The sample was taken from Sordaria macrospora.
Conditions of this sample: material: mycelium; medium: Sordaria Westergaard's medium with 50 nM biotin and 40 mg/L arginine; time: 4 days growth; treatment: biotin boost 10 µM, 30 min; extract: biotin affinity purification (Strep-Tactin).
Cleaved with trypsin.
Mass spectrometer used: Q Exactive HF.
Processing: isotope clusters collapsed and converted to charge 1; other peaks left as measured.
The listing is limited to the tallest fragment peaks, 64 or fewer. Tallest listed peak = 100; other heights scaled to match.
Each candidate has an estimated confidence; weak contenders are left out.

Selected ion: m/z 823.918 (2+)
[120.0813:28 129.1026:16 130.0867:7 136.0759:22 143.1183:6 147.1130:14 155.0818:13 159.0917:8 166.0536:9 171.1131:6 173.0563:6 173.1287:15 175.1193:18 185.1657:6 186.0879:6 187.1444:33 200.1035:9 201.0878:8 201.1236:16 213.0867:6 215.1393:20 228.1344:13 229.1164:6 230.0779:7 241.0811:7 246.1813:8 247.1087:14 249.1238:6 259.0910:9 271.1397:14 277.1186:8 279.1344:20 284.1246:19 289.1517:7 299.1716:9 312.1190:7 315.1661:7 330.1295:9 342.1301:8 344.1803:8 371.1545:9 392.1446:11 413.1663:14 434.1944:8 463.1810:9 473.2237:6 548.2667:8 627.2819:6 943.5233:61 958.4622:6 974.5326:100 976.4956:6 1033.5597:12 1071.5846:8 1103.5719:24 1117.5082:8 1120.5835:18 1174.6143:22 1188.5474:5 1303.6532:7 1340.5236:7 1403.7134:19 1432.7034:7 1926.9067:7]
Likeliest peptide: TLEEAEPEEIAFIR [0.90]
Modified residues: none
Monoisotopic mass: 1645.8199 Da
Bonds covered: 6 of 13
Taxon: Sordaria macrospora
Observed mass: 1645.821 Da
Marked peaks:
[120.0813:28[imm(F)] 129.1026:16[unassigned] 130.0867:7[unassigned] 136.0759:22[unassigned] 143.1183:6[unassigned] 147.1130:14[unassigned] 155.0818:13[unassigned] 159.0917:8[unassigned] 166.0536:9[unassigned] 171.1131:6[unassigned] 173.0563:6[unassigned] 173.1287:15[unassigned] 175.1193:18[y1] 185.1657:6[unassigned] 186.0879:6[unassigned] 187.1444:33[a2] 200.1035:9[unassigned] 201.0878:8[unassigned] 201.1236:16[unassigned] 213.0867:6[unassigned] 215.1393:20[b2] 228.1344:13[unassigned] 229.1164:6[unassigned] 230.0779:7[unassigned] 241.0811:7[unassigned] 246.1813:8[unassigned] 247.1087:14[unassigned] 249.1238:6[unassigned] 259.0910:9[unassigned] 271.1397:14[unassigned] 277.1186:8[unassigned] 279.1344:20[unassigned] 284.1246:19[unassigned] 289.1517:7[unassigned] 299.1716:9[unassigned] 312.1190:7[int. EEA-H2O] 315.1661:7[unassigned] 330.1295:9[int. EEA] 342.1301:8[unassigned] 344.1803:8[b3] 371.1545:9[unassigned] 392.1446:11[unassigned] 413.1663:14[unassigned] 434.1944:8[unassigned] 463.1810:9[unassigned] 473.2237:6[b4] 548.2667:8[unassigned] 627.2819:6[unassigned] 943.5233:61[unassigned] 958.4622:6[unassigned] 974.5326:100[y8] 976.4956:6[unassigned] 1033.5597:12[unassigned] 1071.5846:8[unassigned] 1103.5719:24[y9] 1117.5082:8[unassigned] 1120.5835:18[unassigned] 1174.6143:22[y10] 1188.5474:5[unassigned] 1303.6532:7[y11] 1340.5236:7[unassigned] 1403.7134:19[unassigned] 1432.7034:7[y12] 1926.9067:7[unassigned]]